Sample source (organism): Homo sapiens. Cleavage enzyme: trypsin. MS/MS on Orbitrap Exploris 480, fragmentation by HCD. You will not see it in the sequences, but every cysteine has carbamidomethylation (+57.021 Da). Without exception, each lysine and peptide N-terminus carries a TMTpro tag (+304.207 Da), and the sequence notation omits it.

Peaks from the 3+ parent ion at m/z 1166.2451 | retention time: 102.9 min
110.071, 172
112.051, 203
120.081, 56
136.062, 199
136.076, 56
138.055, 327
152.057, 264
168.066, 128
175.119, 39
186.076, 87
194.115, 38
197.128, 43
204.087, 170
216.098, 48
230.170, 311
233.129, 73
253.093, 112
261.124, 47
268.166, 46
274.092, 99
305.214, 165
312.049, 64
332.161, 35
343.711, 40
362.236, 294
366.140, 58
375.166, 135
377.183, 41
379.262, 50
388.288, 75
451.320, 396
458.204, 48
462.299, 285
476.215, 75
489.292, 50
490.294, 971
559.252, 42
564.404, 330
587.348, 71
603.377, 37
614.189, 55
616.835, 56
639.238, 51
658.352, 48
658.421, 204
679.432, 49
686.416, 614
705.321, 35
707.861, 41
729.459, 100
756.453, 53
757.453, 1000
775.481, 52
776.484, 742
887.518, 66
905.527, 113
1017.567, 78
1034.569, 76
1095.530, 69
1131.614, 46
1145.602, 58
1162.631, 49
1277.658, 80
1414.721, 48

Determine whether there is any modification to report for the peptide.
Modifications to report: none.

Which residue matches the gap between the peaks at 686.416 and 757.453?
With a residue mass of 71.037, alanine (A) matches the gap of 71.037.

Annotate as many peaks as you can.
451.320 y1 | 564.404 y2 | 679.432 y3 | 776.484 y4 | 905.527 y5 | 1034.569 y6 | 1162.631 y7 | 1277.658 y8 | 1414.721 y9 | 707.861 y9^2 | 362.236 b1 | 490.294 b2 | 587.348 b3 | 686.416 b4 | 757.453 b5 | 1017.567 b7 | 1131.614 b8 | 887.518 y5-18 | 1145.602 y7-17 | 462.299 a2 | 658.421 a4 | 729.459 a5 | 197.128 internal PV | 216.098 internal NT | 233.129 internal PY-28 | 253.093 internal DH | 261.124 internal PY | 268.166 internal PVA | 332.161 internal APY | 375.166 internal PYN | 377.183 internal TQF | 476.215 internal PYNT | 705.321 internal PYNTTQ | 110.071 immonium H | 120.081 immonium F | 136.076 immonium Y | 305.214 intact tag

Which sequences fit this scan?
GQPVAPYNTTQFLMDDHDQEEPDLK
Match probability: 0.99
Close rivals: nothing close

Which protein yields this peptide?
Protein HEXIM1 (HEXIM1, O94992), residues 197 to 221.

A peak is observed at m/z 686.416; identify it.
The signal at m/z 686.416 is annotated b4: the first 4 residues (GQPV), charge 1+.

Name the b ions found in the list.
b1, b2, b3, b4, b5, b7 and b8.